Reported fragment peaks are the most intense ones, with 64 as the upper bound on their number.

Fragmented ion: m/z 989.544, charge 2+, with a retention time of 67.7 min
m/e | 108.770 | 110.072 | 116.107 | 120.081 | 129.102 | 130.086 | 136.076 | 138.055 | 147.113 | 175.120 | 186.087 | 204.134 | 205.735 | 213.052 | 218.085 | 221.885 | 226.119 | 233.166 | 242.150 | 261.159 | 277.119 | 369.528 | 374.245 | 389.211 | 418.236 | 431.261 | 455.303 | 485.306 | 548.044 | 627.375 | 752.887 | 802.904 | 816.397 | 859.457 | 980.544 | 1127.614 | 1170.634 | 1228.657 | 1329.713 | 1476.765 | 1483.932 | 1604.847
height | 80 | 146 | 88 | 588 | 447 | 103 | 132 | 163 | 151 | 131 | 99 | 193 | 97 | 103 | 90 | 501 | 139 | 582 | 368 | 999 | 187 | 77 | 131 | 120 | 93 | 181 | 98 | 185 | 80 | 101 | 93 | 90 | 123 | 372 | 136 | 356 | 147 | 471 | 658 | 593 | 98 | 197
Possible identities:
* LFLQFTTGTDRAPVGGLGK, high
PTMs: none; Monoisotopic mass: 1977.0684 Da; Intensity explained: 68%; Protein match: Ubiquitin-protein ligase E3A (UBE3A, Q05086); Residues: 804-822; Organism: Homo sapiens; Neutral mass: 1977.073 Da; Stretches of unproven order: L1-F2, G8-A12, P13-V14, G16-L17
Peak labels: 120.081: imm(F); 129.102: y1-H2O+; 130.086: y1-NH3+; 147.113: y1+; 204.134: y2+; 233.166: a2+; 242.150: int(LQ); 261.159: b2+; 374.245: b3+; 431.261: y5+; 627.375: y7+; 859.457: y17++; 980.544: precursor-H2O++; 1127.614: y12+; 1228.657: y13+; 1329.713: y14+; 1476.765: y15+; 1604.847: b15+

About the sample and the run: Source species: Homo sapiens. Sample details: material: liver tissue; method: LC-MS/MS, Q Exactive HF. The digest was prepared with trypsin. The spectra were recorded with HCD fragmentation.